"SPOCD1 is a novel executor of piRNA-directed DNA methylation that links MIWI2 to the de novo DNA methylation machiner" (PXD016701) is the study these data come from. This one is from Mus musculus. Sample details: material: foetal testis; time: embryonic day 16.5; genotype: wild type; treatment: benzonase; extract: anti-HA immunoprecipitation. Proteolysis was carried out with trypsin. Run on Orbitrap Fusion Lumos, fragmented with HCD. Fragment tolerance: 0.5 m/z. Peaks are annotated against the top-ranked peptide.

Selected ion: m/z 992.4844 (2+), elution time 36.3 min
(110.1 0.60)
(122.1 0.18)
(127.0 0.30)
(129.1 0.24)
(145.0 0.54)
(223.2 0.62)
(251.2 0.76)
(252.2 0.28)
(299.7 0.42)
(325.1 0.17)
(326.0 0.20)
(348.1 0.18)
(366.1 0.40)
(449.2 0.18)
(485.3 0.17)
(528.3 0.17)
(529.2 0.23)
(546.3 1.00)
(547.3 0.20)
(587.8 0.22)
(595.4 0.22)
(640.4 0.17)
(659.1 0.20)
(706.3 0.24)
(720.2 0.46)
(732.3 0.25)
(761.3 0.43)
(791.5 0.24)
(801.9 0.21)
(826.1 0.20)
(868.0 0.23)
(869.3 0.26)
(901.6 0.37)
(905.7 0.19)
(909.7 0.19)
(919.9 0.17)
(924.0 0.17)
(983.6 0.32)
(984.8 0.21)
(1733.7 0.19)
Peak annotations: 546.3 [y5], 761.3 [y7], 1733.7 [y15], 924.0 [y16++], 251.2 [b2], 366.1 [b3], 595.4 [b5], 720.2 [b12++], 129.1 [y1-H2O], 528.3 [y5-H2O], 529.2 [y5-NH3], 348.1 [b3-H2O], 706.3 [b6-H2O], 223.2 [a2], 449.2 [y4 or b4-H2O], 983.6 [prec-H2O++], 547.3 [y5 isotope]
Call: HLDTKENTHFSQPNSTK
Estimated confidence: high
Alternative assignments: none
Calculated mass: 1982.9446 Da; Error: +4.9 ppm; Cleavages seen: 6 of 16; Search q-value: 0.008; Organism: Mus musculus; Precursor neutral mass: 1982.954 Da; Stretches of unproven order: T4-K5, E6-F10, S11-Q12, P13-K17